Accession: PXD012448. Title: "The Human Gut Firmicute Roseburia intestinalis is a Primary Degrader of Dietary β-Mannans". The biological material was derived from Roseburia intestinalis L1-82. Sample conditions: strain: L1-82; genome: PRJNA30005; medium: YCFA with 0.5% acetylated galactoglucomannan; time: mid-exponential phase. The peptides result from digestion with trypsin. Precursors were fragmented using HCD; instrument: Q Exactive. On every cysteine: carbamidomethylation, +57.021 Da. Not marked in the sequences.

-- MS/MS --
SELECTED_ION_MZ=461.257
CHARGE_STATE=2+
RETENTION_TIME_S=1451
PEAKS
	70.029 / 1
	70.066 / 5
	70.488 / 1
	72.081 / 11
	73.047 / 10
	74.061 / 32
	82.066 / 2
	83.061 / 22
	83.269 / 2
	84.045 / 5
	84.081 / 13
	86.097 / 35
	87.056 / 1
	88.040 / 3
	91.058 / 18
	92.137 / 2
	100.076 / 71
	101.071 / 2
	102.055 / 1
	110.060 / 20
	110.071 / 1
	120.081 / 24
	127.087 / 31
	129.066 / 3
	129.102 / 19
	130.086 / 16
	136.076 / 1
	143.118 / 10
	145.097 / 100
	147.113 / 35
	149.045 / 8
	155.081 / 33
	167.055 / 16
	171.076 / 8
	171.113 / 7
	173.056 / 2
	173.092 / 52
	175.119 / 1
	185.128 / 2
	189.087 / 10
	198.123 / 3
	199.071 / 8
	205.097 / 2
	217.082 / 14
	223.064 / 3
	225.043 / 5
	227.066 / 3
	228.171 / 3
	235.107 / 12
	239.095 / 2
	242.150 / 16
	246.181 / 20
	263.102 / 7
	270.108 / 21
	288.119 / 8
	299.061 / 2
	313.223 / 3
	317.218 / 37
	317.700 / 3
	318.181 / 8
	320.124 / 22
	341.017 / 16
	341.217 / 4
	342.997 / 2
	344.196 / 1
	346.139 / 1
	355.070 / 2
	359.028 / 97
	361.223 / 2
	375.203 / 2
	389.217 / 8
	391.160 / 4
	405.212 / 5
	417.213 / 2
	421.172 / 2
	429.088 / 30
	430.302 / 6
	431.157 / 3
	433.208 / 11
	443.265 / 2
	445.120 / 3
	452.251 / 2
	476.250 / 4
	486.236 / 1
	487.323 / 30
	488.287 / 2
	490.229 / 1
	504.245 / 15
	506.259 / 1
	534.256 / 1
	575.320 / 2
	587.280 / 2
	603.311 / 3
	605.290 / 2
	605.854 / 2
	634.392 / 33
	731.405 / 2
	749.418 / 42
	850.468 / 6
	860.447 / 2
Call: ATDFGIAVK - 99%
Elemental formula: C42H68N10O13 | Share of listed intensity explained: 61% | Taxon: Roseburia intestinalis | Measured neutral mass: 920.499 Da
Assigned peaks: 147.11 y1 | 246.18 y2 | 317.22 y3 | 430.30 y4 | 487.32 y5 | 634.39 y6 | 317.70 y6^2 | 749.42 y7 | 850.47 y8 | 173.09 b2 | 288.12 b3 | 605.29 b6 | 129.10 y1-H2O | 130.09 y1-NH3 | 228.17 y2-H2O | 731.41 y7-H2O | 155.08 b2-H2O | 270.11 b3-H2O | 587.28 b6-H2O | 145.10 a2 | 452.25 prec-H2O^2 | 143.12 int(GI-CO) | 171.11 int(GI) | 185.13 int(IA) | 189.09 int(TD-CO) | 199.07 int(TD-H2O) | 205.10 int(FG) | 217.08 int(TD) | 235.11 int(DF-CO) | 242.15 int(GIA) | 263.10 int(DF) | 318.18 int(FGI) | 320.12 int(DFG) | 341.22 int(GIAV) | 389.22 int(FGIA) | 421.17 int(TDFG) | 433.21 int(DFGI) | 72.08 V immonium | 74.06 T immonium | 84.08 K-NH3 immonium | 86.10 L/I immonium | 88.04 D immonium | 120.08 F immonium